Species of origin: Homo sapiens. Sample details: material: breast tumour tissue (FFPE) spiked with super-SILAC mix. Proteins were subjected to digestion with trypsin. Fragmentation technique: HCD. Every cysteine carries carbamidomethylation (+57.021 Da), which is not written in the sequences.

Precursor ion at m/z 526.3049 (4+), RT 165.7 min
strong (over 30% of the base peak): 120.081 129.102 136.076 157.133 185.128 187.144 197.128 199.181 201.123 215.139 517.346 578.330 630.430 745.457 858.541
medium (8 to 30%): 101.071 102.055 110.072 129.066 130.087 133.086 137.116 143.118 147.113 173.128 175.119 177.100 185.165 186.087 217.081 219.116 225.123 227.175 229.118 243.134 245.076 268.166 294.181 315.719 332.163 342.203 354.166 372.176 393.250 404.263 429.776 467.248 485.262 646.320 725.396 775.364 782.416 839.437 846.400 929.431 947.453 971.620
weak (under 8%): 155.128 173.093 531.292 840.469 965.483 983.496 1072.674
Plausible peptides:
- AIM[Oxidation]VKGVDEATIIDILTKR - 0.99
Formula: C92H164N24O29S
Calculated monoisotopic mass: 2101.1817 Da
Error: +4.2 ppm
Matched intensity: 37%
Bond coverage: 10 of 18
Neutral mass: 2101.190 Da
Assignments: 102.055: immonium E | 157.133: a2 | 175.119: y1 | 185.128: b2 | 268.166: b3-CH4SO | 315.719: y5(2+) | 332.163: b3 | 342.203: internal-IID | 404.263: y3 | 429.776: y7(2+) | 517.346: y4 | 630.430: y5 | 745.457: y6 | 858.541: y7 | 971.620: y8 | 1072.674: y9